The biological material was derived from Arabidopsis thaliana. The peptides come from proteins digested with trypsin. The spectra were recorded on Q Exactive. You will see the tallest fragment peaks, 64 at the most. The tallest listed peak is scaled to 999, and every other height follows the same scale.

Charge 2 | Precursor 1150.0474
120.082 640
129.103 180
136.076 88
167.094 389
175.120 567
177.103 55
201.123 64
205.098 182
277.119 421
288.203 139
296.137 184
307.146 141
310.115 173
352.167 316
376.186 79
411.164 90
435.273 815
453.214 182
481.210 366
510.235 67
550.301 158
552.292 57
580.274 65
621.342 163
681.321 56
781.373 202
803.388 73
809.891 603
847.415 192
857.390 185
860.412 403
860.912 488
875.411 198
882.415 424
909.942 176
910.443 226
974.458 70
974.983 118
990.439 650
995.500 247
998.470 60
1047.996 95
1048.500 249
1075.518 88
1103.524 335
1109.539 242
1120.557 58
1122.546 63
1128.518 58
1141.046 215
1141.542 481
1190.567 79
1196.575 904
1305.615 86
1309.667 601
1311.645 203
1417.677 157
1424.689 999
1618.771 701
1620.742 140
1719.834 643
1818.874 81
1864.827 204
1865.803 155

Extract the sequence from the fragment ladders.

The precursor's neutral mass is 2298.080 Da, given m/z 1150.0474 and charge 2+.

y ions read from the C-terminal end; the starting point is water plus a proton (19.018):
y1 175.120: +156.102 = R
y2 288.203: +113.083 = L/I
y3 435.273: +147.070 = F
y4 550.301: +115.028 = D
y5 621.342: +71.041 = A
y6 781.373: +160.031 = C(+57.02)
y7 882.415: +101.042 = T
y8 995.500: +113.085 = L/I
y9 1109.539: +114.039 = N
y10 1196.575: +87.036 = S
y11 1309.667: +113.092 = L/I
y12 1424.689: +115.022 = D
y13 1618.771: +194.082 = H(+57.02)
y14 1719.834: +101.063 = T
Remaining mass between the last y ion and MH+: 579.25 = a gap that this step does not resolve

Series: b; read from: N-terminus; start: a proton (1.007):
b2 205.098: +204.091 = possibly F + G
b3 352.167: +147.069 = F
b4 481.210: +129.043 = E
b5 580.274: +99.064 = V
b6 681.321: +101.047 = T
b7 875.411: +194.090 = H(+57.02)
b8 990.439: +115.028 = D
b9 1103.524: +113.085 = L/I
b10 1190.567: +87.043 = S
b12 1417.677: +227.110 = possibly L/I + N, or Q + V
b ion 1864.827: +447.150 = a gap that this step does not resolve
What remains between the final b ion and the whole peptide (MH+, less water)? 416.25 = a gap that this step does not resolve

From these steps alone: {204.091}FEVTH(cam)DLSNLTC(cam)ADFLR. L stands for leucine or isoleucine, which have the same mass.

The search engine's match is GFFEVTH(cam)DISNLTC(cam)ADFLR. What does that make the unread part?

GF weighs 204.090, for the gap of 204.091.
Calculated mass 2298.074 Da; observed 2298.080 Da.

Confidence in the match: 90%
Peak annotations:
- y12, 1424.69
- y10, 1196.58
- y3, 435.27
- y13, 1618.77
- b8, 990.44
- y14, 1719.83
- imm(F), 120.08
- y13^2, 809.89
- y11, 1309.67
- y1, 175.12
- y14^2 iso1, 860.91
- precursor-17^2, 1141.54
- y7, 882.42
- FE internal, 277.12
- y14^2, 860.41
- b4, 481.21
- b9, 1103.52
- b3, 352.17
- y8, 995.50
- y9, 1109.54
- y15^2 iso1, 910.44
- precursor-18^2, 1141.05
- b16, 1864.83
- y6, 781.37
- b7, 875.41
- a7, 847.42
- b7-18, 857.39
- TH(cam) internal, 296.14
- b2, 205.10
- a4, 453.21
- y15^2, 909.94
- H(cam)D internal, 310.12
- y5, 621.34
- y4, 550.30
- b12, 1417.68
- y2, 288.20
- y17^2, 1048.00
- TH(cam)D internal, 411.16
- a9, 1075.52
- y15, 1818.87
- FEV internal, 376.19
- b10, 1190.57
- y16^2, 974.46
- VTH(cam)D internal, 510.24
- b5, 580.27
- VT internal, 201.12
- b6, 681.32
- a2, 177.10